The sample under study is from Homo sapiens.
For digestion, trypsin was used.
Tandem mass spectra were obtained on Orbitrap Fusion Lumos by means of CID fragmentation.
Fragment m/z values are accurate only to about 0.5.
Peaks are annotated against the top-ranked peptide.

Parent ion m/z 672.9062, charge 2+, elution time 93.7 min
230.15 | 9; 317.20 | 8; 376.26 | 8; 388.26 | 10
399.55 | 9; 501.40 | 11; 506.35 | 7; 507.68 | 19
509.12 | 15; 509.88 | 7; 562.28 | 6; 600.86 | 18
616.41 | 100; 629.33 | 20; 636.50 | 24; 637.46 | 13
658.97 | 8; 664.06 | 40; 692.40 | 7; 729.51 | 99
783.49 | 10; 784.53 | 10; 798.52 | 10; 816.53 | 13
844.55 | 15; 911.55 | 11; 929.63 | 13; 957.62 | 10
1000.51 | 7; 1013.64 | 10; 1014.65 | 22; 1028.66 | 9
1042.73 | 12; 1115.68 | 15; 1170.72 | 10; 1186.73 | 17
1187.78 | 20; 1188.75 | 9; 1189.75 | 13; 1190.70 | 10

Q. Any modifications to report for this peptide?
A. Yes, specifically a TMT 6/10/11-plex tag on the N-terminus.

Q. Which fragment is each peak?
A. y6 (729.51), y7 +D (844.55), y8 +I (957.62), y9 +A (1028.66), b1 +(tmt)-S (317.20), b2 +A (388.26), b3 +I (501.40), b6 +DIS (816.53), b7 +I (929.63), b8 +L (1042.73), b9 +Q (1170.72), b6-H2O (798.52), b7-H2O (911.55), a8 (1014.65), y5 or b4 (616.41), p-H2O++ (664.06)

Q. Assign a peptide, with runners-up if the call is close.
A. (tmt)-SAIDISILQR (near certain)

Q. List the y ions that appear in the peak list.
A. y6, y7, y8 and y9.

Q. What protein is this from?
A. Engulfment and cell motility protein 1 (ELMO1, Q92556), residues 191 to 200.